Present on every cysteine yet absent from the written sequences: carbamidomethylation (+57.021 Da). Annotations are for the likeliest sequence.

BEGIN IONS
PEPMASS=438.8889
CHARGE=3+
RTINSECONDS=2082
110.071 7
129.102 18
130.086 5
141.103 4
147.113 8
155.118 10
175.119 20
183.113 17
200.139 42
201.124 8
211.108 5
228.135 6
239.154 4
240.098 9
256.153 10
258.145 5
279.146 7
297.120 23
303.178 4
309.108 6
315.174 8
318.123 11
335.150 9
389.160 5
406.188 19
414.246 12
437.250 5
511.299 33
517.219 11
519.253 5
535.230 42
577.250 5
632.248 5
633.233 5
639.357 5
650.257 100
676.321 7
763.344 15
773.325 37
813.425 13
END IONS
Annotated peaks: 147.11 -> y1+ | 676.32 -> y6+ | 201.12 -> b2+ | 639.36 -> b6+ | 129.10 -> y1-H2O+ | 130.09 -> y1-NH3+ | 258.15 -> y2-H2O+ | 183.11 -> b2-H2O+ | 110.07 -> immonium H
Top hit: ISSLTHGDVEEK, 0.90
Mods: none
Chemical formula: C55H91N15O22
Calculated mass: 1313.6463 Da
Mass error: -1.1 ppm
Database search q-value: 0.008
Neutral mass: 1313.645 Da
Stretches of unproven order: I1-S2, S3-H6, G7-E11

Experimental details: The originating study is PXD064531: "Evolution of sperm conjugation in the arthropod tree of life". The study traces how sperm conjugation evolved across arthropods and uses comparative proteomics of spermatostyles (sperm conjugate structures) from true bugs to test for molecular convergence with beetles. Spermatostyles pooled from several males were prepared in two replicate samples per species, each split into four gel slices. The sample was digested using trypsin. Spectrometer: Orbitrap Fusion Lumos.